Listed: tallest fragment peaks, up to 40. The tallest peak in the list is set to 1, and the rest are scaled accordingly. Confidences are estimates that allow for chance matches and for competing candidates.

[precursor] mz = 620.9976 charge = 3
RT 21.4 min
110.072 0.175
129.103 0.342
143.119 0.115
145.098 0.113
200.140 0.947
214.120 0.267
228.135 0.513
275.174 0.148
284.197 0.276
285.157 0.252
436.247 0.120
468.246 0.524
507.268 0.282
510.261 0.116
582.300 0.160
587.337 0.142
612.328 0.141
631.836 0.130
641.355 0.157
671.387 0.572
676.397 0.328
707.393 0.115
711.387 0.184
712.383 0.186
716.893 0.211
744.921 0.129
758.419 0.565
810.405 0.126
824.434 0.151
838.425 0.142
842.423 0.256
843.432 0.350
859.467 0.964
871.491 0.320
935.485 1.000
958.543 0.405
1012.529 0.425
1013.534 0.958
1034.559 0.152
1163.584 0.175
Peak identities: 707.393 y6, 838.425 y7 +M, 935.485 y8 +P, 468.246 y8^2, 1034.559 y9 +V, 1163.584 y10 +E, 582.300 y10^2, 631.836 y11^2 +V, 716.893 y13^2 +GL, 824.434 y15^2 +NT, 214.120 b2 +VN, 129.103 y1-H2O, 200.140 y3-NH3^2, 871.491 y8-CH4SO, 436.247 y8-CH4SO^2, 758.419 y14-H2O^2, 810.405 b8-NH3
Best candidate: VNNTGLVEVPMGM(ox)SLRK
P(correct): 0.95
Other candidates: none
Formula: C78H137N23O25S2
Calculated mass: 1859.9597 Da
Matched intensity: 43%
Bond coverage: 8 of 16
Neutral mass: 1859.971 Da
Residues the ladder does not order: V1-N2, N3-T4, G5-L6, G12-K17
Likely also present: NIGIMAHIDAGK, 2+, precursor 620.33. Ions: 228.135 b2, 275.174 y3, 285.157 b3, 711.387 y7, 842.423 y8, 1012.529 y10

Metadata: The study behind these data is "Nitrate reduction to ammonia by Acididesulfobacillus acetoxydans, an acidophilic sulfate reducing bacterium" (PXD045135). The sample under study is from Acididesulfobacillus acetoxydans. The enzyme used for digestion was trypsin. Acquired on Orbitrap Exploris 480 with HCD.